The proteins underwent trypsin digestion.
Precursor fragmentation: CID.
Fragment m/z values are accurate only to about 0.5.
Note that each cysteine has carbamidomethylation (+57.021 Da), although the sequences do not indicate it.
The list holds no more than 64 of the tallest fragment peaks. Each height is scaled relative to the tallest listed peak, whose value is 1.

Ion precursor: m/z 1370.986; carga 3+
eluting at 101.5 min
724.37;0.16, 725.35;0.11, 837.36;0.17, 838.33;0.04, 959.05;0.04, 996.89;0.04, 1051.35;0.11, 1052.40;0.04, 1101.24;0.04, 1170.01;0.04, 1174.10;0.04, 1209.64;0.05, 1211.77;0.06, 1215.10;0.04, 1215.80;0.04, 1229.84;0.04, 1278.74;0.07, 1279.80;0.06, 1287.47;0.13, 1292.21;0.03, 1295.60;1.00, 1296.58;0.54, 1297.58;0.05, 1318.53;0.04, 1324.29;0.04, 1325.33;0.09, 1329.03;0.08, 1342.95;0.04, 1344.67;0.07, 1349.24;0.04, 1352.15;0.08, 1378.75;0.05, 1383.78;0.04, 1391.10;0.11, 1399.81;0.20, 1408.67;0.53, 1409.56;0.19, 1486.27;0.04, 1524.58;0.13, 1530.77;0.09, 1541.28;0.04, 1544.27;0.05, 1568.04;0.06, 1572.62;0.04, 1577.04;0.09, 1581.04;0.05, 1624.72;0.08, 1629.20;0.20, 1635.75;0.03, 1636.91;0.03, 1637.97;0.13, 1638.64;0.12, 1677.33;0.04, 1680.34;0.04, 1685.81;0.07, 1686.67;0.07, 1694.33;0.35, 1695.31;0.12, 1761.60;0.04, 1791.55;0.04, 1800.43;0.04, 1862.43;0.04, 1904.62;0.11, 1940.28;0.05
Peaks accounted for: {"y7": 724.37, "y8 +I": 837.36, "y12": 1295.60, "y13 +L": 1408.67, "y15 +NL": 1635.75, "y23^2": 1318.53, "y27^2": 1577.04, "b15": 1862.43, "b19^2": 1174.10, "b22^2 +ENL": 1352.15, "b25^2 +LPF": 1530.77, "b26^2 +T": 1581.04, "b27^2 +I": 1637.97, "b28^2 +I": 1694.33, "b32^2": 1904.62, "b33^2 +A": 1940.28, "b22-18^2": 1342.95, "y10 or y19-18^2": 1051.35, "b23-18^2 or b23-17^2": 1399.81, "b27-17^2 or b27-18^2": 1629.20, "y8 13C": 838.33, "y12 13C": 1296.58, "y13 13C": 1409.56, "y15 13C": 1636.91}
ID: KQGEEEEEEEEEEEEEILEENLLPFTIIPNPLAGR - 90%
Modified residues: none; Formula: C177H276N42O70; Calculated monoisotopic mass: 4109.9328 Da; Intensity explained: 64%; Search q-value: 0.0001; Precursor neutral mass: 4109.936 Da